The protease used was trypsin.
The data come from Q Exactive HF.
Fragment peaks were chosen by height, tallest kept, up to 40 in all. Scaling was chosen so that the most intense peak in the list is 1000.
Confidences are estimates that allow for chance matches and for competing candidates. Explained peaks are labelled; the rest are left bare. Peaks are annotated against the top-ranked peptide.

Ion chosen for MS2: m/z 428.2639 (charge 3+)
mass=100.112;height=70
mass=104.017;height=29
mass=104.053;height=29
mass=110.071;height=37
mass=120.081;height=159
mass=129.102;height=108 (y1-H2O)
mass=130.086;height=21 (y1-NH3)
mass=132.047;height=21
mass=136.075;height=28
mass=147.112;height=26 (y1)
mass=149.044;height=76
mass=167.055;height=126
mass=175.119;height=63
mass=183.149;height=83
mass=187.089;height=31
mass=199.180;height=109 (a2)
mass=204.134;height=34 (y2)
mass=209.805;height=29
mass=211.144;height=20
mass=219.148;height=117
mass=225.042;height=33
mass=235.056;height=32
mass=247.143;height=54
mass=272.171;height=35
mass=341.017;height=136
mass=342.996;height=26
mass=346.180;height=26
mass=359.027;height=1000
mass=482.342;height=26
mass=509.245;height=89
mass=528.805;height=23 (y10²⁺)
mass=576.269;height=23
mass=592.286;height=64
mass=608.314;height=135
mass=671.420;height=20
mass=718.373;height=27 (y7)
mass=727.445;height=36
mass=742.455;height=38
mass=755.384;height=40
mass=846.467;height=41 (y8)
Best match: LIPLKDTAQVGK (prob. 90%)
Mods: none
Elemental formula: C58H103N15O17
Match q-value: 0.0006
Measured neutral mass: 1281.770 Da